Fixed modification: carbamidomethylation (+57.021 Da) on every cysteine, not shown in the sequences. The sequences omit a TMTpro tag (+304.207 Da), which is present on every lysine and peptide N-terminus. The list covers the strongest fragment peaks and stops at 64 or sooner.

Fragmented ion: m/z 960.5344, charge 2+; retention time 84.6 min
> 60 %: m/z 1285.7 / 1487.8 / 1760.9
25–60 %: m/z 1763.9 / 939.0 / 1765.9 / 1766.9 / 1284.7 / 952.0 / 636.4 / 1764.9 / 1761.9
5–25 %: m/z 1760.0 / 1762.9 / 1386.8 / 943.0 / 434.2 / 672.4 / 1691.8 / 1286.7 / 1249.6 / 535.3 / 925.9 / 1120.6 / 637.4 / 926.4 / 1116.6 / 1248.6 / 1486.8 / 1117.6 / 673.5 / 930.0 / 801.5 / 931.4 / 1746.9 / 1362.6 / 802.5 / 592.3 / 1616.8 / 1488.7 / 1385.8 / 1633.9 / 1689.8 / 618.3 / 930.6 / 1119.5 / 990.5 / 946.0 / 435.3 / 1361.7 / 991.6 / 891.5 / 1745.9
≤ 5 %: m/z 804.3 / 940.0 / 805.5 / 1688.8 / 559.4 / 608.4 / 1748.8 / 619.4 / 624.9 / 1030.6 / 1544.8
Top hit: ETTPASVEELSLALR
Certainty: secure
Alternative assignments: none found
Modifications: only the fixed ones | Calculated monoisotopic mass: 1919.0536 Da | Intensity explained: 25% | From protein: FAD-dependent oxidoreductase (KY5_5986c, A0A291QHP9) | Organism: Streptomyces formicae | Observed mass: 1919.054 Da | Order not fixed by the main ion series: P4-A5, S11-L14
Fragment assignments:
| m/z | ion |
|---|---|
| 1284.7 | y12 |
| 636.4 | b3 |
| 434.2 | b1 |
| 672.4 | y6 |
| 535.3 | b2 |
| 637.4 | b3 M+1 |
| 1116.6 | y10 |
| 1248.6 | b9 |
| 1486.8 | y14 |
| 1117.6 | y10 M+1 |
| 801.5 | y7 |
| 1385.8 | y13 |
| 618.3 | b3-18 |
| 930.6 | y8 |
| 1119.5 | b8 |
| 990.5 | b7 |
| 435.3 | b1 M+1 |
| 1361.7 | b10 |
| 891.5 | b6 |
| 1745.9 | b14 |
| 804.3 | b5 |
| 559.4 | y5 |
| 608.4 | a3 |
| 1544.8 | b12-17 |

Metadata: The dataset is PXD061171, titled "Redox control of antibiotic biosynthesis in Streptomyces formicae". The sample under study is from Streptomyces formicae. Sample details: material: whole-cell biomass; medium: SFM agar; time: 5 days growth. Enzyme: trypsin. Fragmentation was carried out by CID, with Orbitrap Eclipse as the instrument. MS2 resolution: low (0.5 m/z tolerance).